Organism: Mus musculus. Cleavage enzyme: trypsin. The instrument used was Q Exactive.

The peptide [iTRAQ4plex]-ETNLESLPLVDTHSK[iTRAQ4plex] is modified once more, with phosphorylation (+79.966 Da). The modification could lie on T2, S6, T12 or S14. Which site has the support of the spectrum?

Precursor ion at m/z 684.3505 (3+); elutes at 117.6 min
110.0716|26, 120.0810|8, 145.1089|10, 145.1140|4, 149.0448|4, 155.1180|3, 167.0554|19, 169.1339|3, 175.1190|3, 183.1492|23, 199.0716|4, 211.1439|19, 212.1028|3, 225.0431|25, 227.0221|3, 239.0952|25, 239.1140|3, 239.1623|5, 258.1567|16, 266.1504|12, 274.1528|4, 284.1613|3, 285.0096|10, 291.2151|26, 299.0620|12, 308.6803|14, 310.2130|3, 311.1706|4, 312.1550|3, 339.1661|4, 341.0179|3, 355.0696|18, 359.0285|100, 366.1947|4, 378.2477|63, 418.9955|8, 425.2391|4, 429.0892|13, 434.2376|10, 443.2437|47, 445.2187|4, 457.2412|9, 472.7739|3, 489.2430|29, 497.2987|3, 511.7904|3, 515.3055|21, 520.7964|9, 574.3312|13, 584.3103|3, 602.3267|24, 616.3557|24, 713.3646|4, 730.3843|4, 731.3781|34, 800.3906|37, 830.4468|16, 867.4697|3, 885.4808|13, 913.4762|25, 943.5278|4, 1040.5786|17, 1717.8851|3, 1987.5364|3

On the basis of b3 at 489.2430 and b4 at 602.3267, the site that fits is S6, not T2. ion(s): y4 at 616.3557, y6 at 830.4468 and y8 at 1040.5786 | fits: S6 | does not fit: T12. y2 at 378.2477, y3 at 515.3055 and y4 at 616.3557 can be explained by S6 but not by S14. Site = S6; peptide = [iTRAQ4plex]-ETNLES[Phospho]LPLVDTHSK[iTRAQ4plex].

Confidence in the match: 99%
Ion assignments: immonium H (110.0716); intact tag (145.1089); LP-CO internal (183.1492); LP internal (211.1439); TH internal (239.1140); y3++ (258.1567); b1 (274.1528); y1 (291.2151); y4++ (308.6803); PLV internal (310.2130); y5++ (366.1947); y2 (378.2477); PLVD internal (425.2391); b3 (489.2430); y3-H2O (497.2987); y8-H2O++ (511.7904); y3 (515.3055); y8++ (520.7964); a4 (574.3312); b4-H2O (584.3103); b4 (602.3267); y4 (616.3557); b5-H2O (713.3646); b6-H3PO4 (800.3906); y6 (830.4468); b7-H3PO4 (913.4762); y7 (943.5278); y8 (1040.5786)